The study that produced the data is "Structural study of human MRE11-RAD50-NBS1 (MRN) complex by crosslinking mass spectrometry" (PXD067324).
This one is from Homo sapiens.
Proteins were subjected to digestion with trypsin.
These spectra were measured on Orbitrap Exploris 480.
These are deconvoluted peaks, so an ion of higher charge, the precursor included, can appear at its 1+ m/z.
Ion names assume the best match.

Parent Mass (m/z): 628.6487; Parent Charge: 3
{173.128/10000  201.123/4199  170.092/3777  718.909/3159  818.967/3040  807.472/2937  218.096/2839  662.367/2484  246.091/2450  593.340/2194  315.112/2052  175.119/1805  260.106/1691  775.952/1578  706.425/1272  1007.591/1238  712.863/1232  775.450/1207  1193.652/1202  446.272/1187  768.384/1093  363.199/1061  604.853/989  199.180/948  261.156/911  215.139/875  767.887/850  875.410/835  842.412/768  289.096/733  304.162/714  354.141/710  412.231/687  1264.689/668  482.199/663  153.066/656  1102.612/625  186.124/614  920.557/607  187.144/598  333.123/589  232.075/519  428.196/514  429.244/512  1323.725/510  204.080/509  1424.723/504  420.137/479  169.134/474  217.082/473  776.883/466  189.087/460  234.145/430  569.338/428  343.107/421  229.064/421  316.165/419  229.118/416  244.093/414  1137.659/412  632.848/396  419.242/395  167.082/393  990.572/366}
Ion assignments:
261.156 y2
446.272 y3
593.340 y4
706.425 y5
807.472 y6
920.557 y7
1007.591 y8
1193.652 y10
1264.689 y11
632.848 y11^2
1424.723 y12
712.863 y12^2
842.412 y14^2
201.123 b2
429.244 y3-17
767.887 y13-18^2
768.384 y13-17^2
173.128 a2
187.144 int IT-28
189.087 int ES-28
204.080 int C(+57.02)A-28
215.139 int IT
217.082 int ES
232.075 int C(+57.02)A
260.106 int MQ
289.096 int QC(+57.02)
420.137 int MQC(+57.02)
Possible identities:
1) SLMQC(+57.02)AGESITLFK(+57.02)NK (probable)
Calculated mass: 1882.9281 Da
Error: -2.0 ppm
Explained intensity: 49%
Cleavages seen: 11 of 15
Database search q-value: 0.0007
Protein match: Serine-protein kinase ATM (ATM, Q13315)
Protein positions: 751-766
Precursor neutral mass: 1882.924 Da